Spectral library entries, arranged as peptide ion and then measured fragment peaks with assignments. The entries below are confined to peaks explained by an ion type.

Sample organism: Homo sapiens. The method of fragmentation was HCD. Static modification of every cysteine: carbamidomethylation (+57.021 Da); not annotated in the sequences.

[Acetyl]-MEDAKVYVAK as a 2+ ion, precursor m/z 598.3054
129.102 999 y1-H2O
130.086 493 y1-NH3
136.076 316 Y immonium
146.063 448 a1
147.113 593 y1
174.058 364 b1
200.139 321 y2-H2O
201.124 216 y2-NH3
218.150 586 y2
227.066 154 int. ED-H2O
245.076 438 int. ED
317.218 160 y3
362.206 122 int. VYV
389.744 207 y7(2+)
418.128 322 b3
447.257 118 y8(2+)
480.282 431 y4
489.166 215 b4
502.772 138 y9-H2O(2+)
511.779 145 y9(2+)
579.350 362 y5
688.328 116 a6
698.321 142 b6-H2O
707.447 180 y6
716.324 212 b6
778.488 224 y7
879.389 176 b7
893.507 248 y8
1022.547 259 y9
Certainty: 99%

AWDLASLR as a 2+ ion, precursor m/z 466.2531
158.095 12 y1-NH3
159.091 60 W immonium
173.128 11 int. SL-CO
175.119 69 y1
201.123 27 int. SL
229.118 19 int. DL
230.128 271 a2
258.123 207 b2
271.176 26 y2-NH3
288.202 16 y2
300.155 15 int. DLA
302.113 62 int. WD
358.208 26 y3-NH3
373.150 132 b3
375.234 80 y3
422.221 38 y7-NH3(2+)
429.243 21 y4-NH3
446.271 239 y4
559.355 356 y5
656.370 27 y6-H2O
657.360 30 y6-NH3
674.382 999 y6
860.458 26 y7
Certainty: 99%

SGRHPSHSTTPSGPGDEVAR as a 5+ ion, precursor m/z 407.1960
155.081 117 int. GP
158.092 102 y1-NH3
175.118 420 y1
224.103 124 int. PSG-H2O
229.129 183 y2-NH3
242.113 100 int. PSG
245.076 117 int. DE
246.155 999 y2
270.108 256 int. PGD
327.129 157 int. GPGD
345.223 947 y3
350.168 102 b10(3+)
371.181 95 b7-H2O(2+)
372.187 132 y7(2+)
380.184 204 b7(2+)
423.702 144 b8(2+)
430.537 129 b13(3+)
438.220 188 b4
465.219 242 b9-H2O(2+)
474.271 418 y4
515.744 874 b10-H2O(2+)
524.749 726 b10(2+)
589.293 230 y5
604.294 117 b6-H2O
607.785 288 b12-H2O(2+)
616.789 95 b12(2+)
636.295 424 b13-H2O(2+)
645.301 506 b13(2+)
646.311 583 y6
Certainty: 99%